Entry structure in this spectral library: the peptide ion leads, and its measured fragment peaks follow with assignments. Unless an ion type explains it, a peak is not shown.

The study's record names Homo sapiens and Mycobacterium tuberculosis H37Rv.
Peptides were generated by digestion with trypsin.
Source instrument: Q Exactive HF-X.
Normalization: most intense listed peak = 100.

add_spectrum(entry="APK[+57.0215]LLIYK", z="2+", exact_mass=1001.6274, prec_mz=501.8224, ions=[(129.102,96,"y1-H2O"),(130.086,64,"y1-NH3"),(136.076,92,"immonium Y"),(141.102,50,"a2"),(147.113,100,"y1"),(169.097,21,"b2"),(292.165,10,"y2-H2O"),(310.176,58,"y2"),(354.213,17,"b3"),(396.261,10,"PK[+57.0215]L internal"),(417.775,11,"y6++"),(466.302,99,"y7++"),(467.298,16,"b4"),(509.345,18,"PK[+57.0215]LL internal"),(580.381,44,"b5"),(622.429,16,"PK[+57.0215]LLI internal"),(649.430,21,"y5"),(693.466,31,"b6"),(834.543,22,"y6"),(931.593,9,"y7")])
Estimated confidence: fairly confident

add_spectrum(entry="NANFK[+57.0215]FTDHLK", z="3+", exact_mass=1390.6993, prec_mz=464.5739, ions=[(110.072,61,"immonium H"),(120.081,100,"immonium F"),(129.102,77,"y1-H2O"),(130.086,31,"y1-NH3"),(147.113,58,"y1"),(158.092,54,"a2"),(169.061,32,"b2-NH3"),(186.087,26,"b2"),(242.186,8,"y2-H2O"),(251.150,17,"HL internal"),(260.197,24,"y2"),(354.141,10,"TDH internal"),(397.255,29,"y3"),(473.262,12,"y7++"),(512.283,17,"y4"),(546.795,17,"y8++"),(595.314,10,"y5-H2O"),(603.817,11,"y9++"),(613.330,31,"y5"),(760.399,47,"y6"),(945.514,13,"y7")])
Estimated confidence: fairly confident

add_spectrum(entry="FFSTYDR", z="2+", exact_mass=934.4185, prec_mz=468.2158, ions=[(112.087,1,"immonium R-NH3"),(120.081,100,"immonium F"),(136.076,9,"immonium Y"),(158.093,2,"y1-NH3"),(175.119,17,"y1"),(189.087,1,"ST internal"),(267.149,24,"a2"),(273.120,2,"y2-NH3"),(290.145,1,"y2"),(295.144,3,"b2"),(436.183,3,"y3-NH3"),(453.209,4,"y3"),(554.255,5,"y4"),(623.279,2,"y5-H2O"),(641.289,44,"y5"),(770.348,4,"y6-H2O"),(788.357,11,"y6")])
Estimated confidence: confident

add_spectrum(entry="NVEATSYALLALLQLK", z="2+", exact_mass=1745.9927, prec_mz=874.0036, ions=[(101.071,20,"immonium Q"),(102.055,21,"immonium E"),(129.102,65,"y1-H2O"),(130.086,16,"y1-NH3"),(136.075,77,"immonium Y"),(147.112,28,"y1"),(157.133,26,"AL-CO internal"),(185.128,36,"AL internal"),(186.123,100,"a2"),(199.180,11,"LL-CO internal"),(201.123,18,"VE-CO internal"),(214.118,63,"b2"),(227.175,9,"LL internal"),(229.118,7,"VE internal"),(242.149,13,"LQ internal"),(260.197,11,"y2"),(298.212,15,"ALL internal"),(343.160,38,"b3"),(370.244,6,"y3-H2O"),(371.227,9,"y3-NH3"),(388.255,13,"y3"),(414.197,12,"b4"),(501.338,21,"y4"),(614.423,18,"y5"),(685.461,27,"y6"),(798.543,25,"y7"),(911.628,20,"y8"),(982.663,26,"y9"),(1145.728,22,"y10"),(1232.761,21,"y11"),(1333.807,21,"y12"),(1404.846,15,"y13"),(1533.887,17,"y14")])
Estimated confidence: confident

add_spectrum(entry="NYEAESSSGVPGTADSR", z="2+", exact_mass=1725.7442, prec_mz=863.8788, ions=[(102.055,4,"immonium E"),(136.076,9,"immonium Y"),(175.119,13,"y1"),(183.076,2,"EA-H2O internal"),(201.087,3,"EA internal"),(250.118,20,"a2"),(261.087,5,"b2-NH3"),(262.151,25,"y2"),(265.118,2,"YE-CO internal"),(278.113,24,"b2"),(293.113,3,"YE internal"),(312.118,3,"EAE-H2O internal"),(330.128,2,"EAE internal"),(364.150,3,"YEA internal"),(377.177,2,"y3"),(389.146,2,"b3-H2O"),(390.129,4,"b3-NH3"),(407.156,21,"b3"),(448.214,3,"y4"),(461.167,3,"b4-NH3"),(478.193,6,"b4"),(606.286,3,"y6"),(607.235,3,"b5"),(685.325,3,"y7-H2O"),(686.311,4,"y7-NH3"),(703.337,100,"y7"),(802.407,4,"y8"),(859.428,15,"y9"),(907.343,2,"b9-H2O"),(946.460,16,"y10"),(1024.422,2,"b10"),(1033.490,16,"y11"),(1102.508,2,"y12-H2O"),(1120.524,28,"y12"),(1231.560,3,"y13-H2O"),(1249.566,15,"y13"),(1320.602,17,"y14"),(1449.644,6,"y15")])
Estimated confidence: confident